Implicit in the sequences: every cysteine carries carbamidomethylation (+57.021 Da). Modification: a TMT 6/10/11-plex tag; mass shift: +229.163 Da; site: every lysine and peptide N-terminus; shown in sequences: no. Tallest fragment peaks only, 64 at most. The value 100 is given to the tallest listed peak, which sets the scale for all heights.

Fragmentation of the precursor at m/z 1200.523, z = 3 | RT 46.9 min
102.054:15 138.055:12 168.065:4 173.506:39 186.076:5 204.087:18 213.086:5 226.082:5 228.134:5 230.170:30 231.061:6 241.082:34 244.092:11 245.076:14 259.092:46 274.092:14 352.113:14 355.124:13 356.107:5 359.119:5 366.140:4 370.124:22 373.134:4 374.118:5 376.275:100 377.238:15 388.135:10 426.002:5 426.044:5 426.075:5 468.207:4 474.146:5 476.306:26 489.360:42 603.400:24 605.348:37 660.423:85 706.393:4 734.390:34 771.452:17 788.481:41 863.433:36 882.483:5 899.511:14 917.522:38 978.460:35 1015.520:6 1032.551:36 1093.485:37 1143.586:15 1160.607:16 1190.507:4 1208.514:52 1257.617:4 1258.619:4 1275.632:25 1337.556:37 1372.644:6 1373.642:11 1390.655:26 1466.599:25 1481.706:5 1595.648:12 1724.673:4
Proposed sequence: FVEEEDDDEEEEEENLDDQDEQGNLK 99%
PTMs: only the fixed ones | Molecular formula: C142[13C]8H225N33[15N]2O67 | Cleavages seen: 22 of 25 | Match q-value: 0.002 | Protein match: Transcription elongation factor SPT6 (SUPT6H, Q7KZ85) | Position in protein: 30-55 | Protein's organism: Homo sapiens | Precursor neutral mass: 3598.547 Da
Ion assignments:
ion	m/z
imm(E)	102.054
internal-EN-H2O	226.082
internal-NL	228.134
whole tag	230.170
internal-DD	231.061
internal-EE-H2O	241.082
internal-EN	244.092
internal-ED	245.076
internal-EE	259.092
internal-EEN-H2O	355.124
internal-EED-H2O	356.107
internal-DDQ	359.119
internal-EEE-H2O	370.124
internal-EEN	373.134
internal-EED	374.118
y1	376.275
b1	377.238
internal-EEE	388.135
internal-DDQD	474.146
b2	476.306
y2	489.360
y3	603.400
b3	605.348
y4	660.423
a4	706.393
b4	734.390
y5-NH3	771.452
y5	788.481
b5	863.433
y6-H2O	899.511
y6	917.522
b6	978.460
y7-NH3	1015.520
y7	1032.551
b7	1093.485
y8-NH3	1143.586
y8	1160.607
b8-H2O	1190.507
b8	1208.514
y9-H2O	1257.617
y9-NH3	1258.619
y9	1275.632
b9	1337.556
y10-H2O	1372.644
y10-NH3	1373.642
y10	1390.655
b10	1466.599
b11	1595.648
b12	1724.673

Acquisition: Sample organism: Homo sapiens. Digestion protease: trypsin. Fragment spectra were generated by HCD and measured on LTQ Orbitrap.